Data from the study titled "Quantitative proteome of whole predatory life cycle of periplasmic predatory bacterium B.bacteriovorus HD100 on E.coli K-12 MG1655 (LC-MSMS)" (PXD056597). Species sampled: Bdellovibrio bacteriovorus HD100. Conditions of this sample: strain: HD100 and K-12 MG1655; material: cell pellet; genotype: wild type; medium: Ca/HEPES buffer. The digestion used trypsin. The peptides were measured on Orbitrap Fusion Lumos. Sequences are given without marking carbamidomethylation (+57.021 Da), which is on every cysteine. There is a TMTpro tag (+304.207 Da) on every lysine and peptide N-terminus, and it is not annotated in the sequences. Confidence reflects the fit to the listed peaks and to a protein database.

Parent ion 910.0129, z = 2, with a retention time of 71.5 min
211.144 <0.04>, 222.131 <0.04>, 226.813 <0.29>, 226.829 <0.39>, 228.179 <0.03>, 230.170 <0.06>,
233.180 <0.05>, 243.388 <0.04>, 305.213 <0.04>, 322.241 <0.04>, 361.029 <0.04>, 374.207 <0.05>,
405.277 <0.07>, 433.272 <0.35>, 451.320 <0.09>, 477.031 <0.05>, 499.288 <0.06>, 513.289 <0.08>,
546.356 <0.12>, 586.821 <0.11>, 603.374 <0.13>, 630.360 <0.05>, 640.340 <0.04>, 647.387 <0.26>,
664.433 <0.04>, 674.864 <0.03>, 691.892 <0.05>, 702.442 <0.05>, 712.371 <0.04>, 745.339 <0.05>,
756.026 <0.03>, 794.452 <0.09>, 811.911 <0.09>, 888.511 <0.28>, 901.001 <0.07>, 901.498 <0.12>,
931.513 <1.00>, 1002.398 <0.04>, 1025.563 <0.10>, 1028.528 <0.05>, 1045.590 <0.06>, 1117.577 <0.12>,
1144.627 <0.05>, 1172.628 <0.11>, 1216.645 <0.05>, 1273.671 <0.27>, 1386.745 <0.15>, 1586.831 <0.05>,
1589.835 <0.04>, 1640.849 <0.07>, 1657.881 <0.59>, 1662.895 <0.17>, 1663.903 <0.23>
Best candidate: QIGVADHFPLYVR
Estimated confidence: 99%
Modified residues: only the fixed ones
Elemental formula: C79[13C]7H132N20[15N]2O21
Theoretical neutral mass: 1818.0113 Da
Explained intensity: 58%
Cleavages seen: 8 of 12
Organism: Bdellovibrio bacteriovorus
Measured neutral mass: 1818.011 Da
Residues whose order the peaks leave open: A5-D6, P9-L10, Y11-R13
Assignments: {"y7": 931.513, "b1": 433.272, "b6": 888.511, "y11": 1273.671, "y5": 647.387, "y12": 1386.745, "b3": 603.374, "y9": 1117.577, "b2": 546.356, "p-NH3++": 901.498, "b8": 1172.628, "b8++": 586.821, "b7": 1025.563, "y6": 794.452, "b7++": 513.289, "p-H2O++": 901.001, "a1": 405.277, "y10": 1216.645, "int PLY": 374.207, "b10++": 691.892, "y5-NH3": 630.360, "b4": 702.442, "y8-H2O": 1028.528, "cleaved tag": 305.213, "int PL": 211.144}